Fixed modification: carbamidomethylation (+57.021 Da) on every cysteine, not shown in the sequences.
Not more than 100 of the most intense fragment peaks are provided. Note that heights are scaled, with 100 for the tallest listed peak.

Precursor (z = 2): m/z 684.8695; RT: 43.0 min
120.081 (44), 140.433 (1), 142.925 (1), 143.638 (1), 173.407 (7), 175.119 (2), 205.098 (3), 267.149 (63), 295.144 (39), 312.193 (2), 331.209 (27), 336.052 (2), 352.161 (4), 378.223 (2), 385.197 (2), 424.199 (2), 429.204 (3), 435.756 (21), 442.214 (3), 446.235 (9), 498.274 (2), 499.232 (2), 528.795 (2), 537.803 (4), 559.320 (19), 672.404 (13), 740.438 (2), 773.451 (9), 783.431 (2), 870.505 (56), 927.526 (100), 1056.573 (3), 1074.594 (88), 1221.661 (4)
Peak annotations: [(175.12, "y1"), (331.21, "y3"), (446.24, "y4"), (559.32, "y5"), (672.40, "y6"), (773.45, "y7"), (870.51, "y8"), (435.76, "y8++"), (927.53, "y9"), (1074.59, "y10"), (537.80, "y10++"), (1221.66, "y11"), (295.14, "b2"), (442.21, "b3"), (499.23, "b4"), (378.22, "y7-H2O++"), (528.80, "y10-H2O++"), (424.20, "b3-H2O"), (267.15, "a2"), (205.10, "int FG"), (312.19, "int PTL"), (120.08, "imm(F)")]
Interpretation: FFFGPTLIDGVR
Match confidence: 99%
Also possible: none in contention
Elemental formula: C67H97N15O16; Mass error: +0.5 ppm; Cleavages seen: 10 of 11; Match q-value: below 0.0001; Protein match: methylmalonate-semialdehyde dehydrogenase (CoA acylating) (bauC, A0A0D8FXH6); Protein positions: 362-373; Precursor neutral mass: 1367.724 Da; Residues the ladder does not order: G10-V11

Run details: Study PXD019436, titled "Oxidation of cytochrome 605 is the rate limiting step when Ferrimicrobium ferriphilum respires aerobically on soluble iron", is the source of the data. Taxon: Ferrimicrobium acidiphilum DSM 19497. For digestion, trypsin was used. Acquisition details: instrument Orbitrap Fusion, fragmentation HCD.